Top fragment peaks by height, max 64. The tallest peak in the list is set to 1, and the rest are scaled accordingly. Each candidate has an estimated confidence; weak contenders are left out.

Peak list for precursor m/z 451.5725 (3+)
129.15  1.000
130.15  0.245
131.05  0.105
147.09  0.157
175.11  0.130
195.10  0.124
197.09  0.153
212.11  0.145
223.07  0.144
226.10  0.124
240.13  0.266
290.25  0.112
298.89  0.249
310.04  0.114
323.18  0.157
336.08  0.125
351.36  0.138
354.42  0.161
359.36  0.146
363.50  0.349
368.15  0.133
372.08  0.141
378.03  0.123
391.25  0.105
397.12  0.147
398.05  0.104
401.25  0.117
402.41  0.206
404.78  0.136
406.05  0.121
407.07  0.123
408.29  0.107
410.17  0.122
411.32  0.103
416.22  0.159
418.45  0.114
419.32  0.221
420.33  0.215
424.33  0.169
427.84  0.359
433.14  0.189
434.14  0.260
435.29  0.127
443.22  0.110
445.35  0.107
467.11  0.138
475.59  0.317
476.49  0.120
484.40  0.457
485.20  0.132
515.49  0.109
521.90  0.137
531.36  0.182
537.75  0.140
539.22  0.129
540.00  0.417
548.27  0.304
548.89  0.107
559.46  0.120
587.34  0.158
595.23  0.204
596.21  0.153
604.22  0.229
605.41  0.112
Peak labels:
129.15 y1-H2O
147.09 y1
363.50 y5++
427.84 y6++
484.40 y7++
548.27 y8++
Interpretation: EQQIEEHRRK
Estimated confidence: very strong
Chemical formula: C55H93N21O19
Theoretical neutral mass: 1351.6957 Da
Matched intensity: 23%
Source protein: Drebrin (Dbn1, Q9QXS6)
Protein positions: 229-238
Taxon: Mus musculus

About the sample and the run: This sample is of Mus musculus origin. The study asks how the C-terminal domain of the transcriptional coactivator PGC-1α binds RNA and assembles protein complexes in muscle cells. Recombinant His-tagged PGC-1α CTD was used to pull down interacting proteins from C2C12 myotube nuclear extracts, with or without RNase treatment, against no-bait controls; TMT proteomics was also performed. The protease used was trypsin. Low-resolution MS/MS; allow 0.5 m/z on fragment masses.